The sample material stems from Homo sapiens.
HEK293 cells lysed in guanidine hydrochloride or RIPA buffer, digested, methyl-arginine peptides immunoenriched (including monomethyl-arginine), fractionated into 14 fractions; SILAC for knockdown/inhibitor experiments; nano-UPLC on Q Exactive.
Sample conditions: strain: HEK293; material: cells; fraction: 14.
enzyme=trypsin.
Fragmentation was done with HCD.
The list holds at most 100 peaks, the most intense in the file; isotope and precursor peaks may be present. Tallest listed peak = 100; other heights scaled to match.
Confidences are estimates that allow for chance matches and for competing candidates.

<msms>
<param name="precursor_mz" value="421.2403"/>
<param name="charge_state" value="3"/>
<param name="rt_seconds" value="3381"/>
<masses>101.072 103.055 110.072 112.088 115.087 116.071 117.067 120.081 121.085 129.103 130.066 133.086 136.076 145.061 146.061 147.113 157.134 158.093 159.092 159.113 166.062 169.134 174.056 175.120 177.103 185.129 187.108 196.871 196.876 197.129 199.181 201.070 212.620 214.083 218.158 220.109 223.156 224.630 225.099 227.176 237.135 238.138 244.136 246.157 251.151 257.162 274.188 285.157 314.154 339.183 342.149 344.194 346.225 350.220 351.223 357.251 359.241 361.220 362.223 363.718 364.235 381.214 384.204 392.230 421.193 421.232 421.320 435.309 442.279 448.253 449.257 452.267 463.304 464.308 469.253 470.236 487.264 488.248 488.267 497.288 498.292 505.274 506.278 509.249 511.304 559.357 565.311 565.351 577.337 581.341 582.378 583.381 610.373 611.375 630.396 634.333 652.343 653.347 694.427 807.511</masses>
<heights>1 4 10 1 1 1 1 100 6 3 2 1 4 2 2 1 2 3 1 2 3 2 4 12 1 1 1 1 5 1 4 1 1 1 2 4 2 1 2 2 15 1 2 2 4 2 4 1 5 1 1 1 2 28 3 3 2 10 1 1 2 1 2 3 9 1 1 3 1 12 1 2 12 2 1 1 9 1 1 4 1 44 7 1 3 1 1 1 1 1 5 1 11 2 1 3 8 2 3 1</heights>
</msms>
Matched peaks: 110.072 H immonium, 112.088 R-NH3 immonium, 117.067 internal GS-CO, 120.081 F immonium, 121.085 F immonium isotope, 145.061 internal GS, 158.093 y1-NH3, 159.113 internal SV-CO, 175.120 y1, 187.108 internal SV, 199.181 internal LI-CO, 223.156 internal HL-CO, 224.630 y4++, 227.176 internal LI, 237.135 b2, 238.138 b2 isotope, 244.136 y5-H2O++, 251.151 internal HL, 257.162 y2-NH3, 274.188 y2, 344.194 y3-NH3, 350.220 b3, 351.223 b3 isotope, 361.220 y3, 362.223 y3 isotope, 364.235 internal HLI, 435.309 a4, 448.253 y4, 449.257 y4 isotope, 463.304 b4, 464.308 b4 isotope, 487.264 y5-H2O, 488.248 y5-NH3, 488.267 y5-H2O isotope, 505.274 y5, 506.278 y5 isotope, 511.304 internal HLIF, 582.378 a5, 583.381 a5 isotope, 610.373 b5, 611.375 b5 isotope, 634.333 y6-H2O, 652.343 y6, 653.347 y6 isotope
Putative peptide: VHLIFFGSSVR
Probability correct: 0.99
PTMs: none | Chemical formula: C60H92N16O14 | Theoretical neutral mass: 1260.6979 Da | Matched intensity: 76% | Cleavages seen: 9 of 10 | Organism: Homo sapiens | Precursor neutral mass: 1260.699 Da | Order not fixed by the main ion series: V1-H2